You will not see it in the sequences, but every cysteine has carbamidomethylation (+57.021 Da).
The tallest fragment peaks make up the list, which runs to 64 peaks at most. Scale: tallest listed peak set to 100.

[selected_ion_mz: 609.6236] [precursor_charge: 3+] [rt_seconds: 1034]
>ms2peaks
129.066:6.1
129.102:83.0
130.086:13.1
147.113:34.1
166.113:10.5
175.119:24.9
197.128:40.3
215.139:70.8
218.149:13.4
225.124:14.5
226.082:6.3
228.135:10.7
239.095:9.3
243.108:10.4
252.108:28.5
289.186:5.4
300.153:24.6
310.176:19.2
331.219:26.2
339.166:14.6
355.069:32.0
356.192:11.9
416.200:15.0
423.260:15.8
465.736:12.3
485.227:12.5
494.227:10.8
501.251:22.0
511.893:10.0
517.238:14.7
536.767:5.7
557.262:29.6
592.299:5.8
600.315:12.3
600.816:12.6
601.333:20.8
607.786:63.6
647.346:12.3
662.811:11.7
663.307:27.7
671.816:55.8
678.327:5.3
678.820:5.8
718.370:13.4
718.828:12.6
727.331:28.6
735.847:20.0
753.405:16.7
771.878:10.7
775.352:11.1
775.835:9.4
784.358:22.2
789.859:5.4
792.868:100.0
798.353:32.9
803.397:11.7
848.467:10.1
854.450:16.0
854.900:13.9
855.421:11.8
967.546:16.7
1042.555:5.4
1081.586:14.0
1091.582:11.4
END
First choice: EINQQTGAHCELDRR
ID confidence: secure
Next best: nothing close
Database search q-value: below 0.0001
Neutral mass: 1825.849 Da
Order not fixed by the main ion series: E1-I2, G7-D13
Labelled peaks: 129.066 is internal GA | 166.113 is y2(2+) | 175.119 is y1 | 215.139 is a2 | 225.124 is b2-H2O | 228.135 is internal IN | 243.108 is internal NQ | 331.219 is y2 | 339.166 is b3-H2O | 356.192 is internal INQ | 557.262 is y9(2+) | 607.786 is y10(2+) | 662.811 is y11-H2O(2+) | 663.307 is y11-NH3(2+) | 671.816 is y11(2+) | 727.331 is y12-NH3(2+) | 735.847 is y12(2+) | 784.358 is y13-NH3(2+) | 792.868 is y13(2+)

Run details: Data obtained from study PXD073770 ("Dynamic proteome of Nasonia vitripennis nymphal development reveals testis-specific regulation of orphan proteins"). organism=Nasonia vitripennis. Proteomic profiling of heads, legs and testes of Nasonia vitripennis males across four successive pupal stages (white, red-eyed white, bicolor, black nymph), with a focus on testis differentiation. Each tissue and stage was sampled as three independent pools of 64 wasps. For digestion, trypsin was used. Run on Q Exactive HF.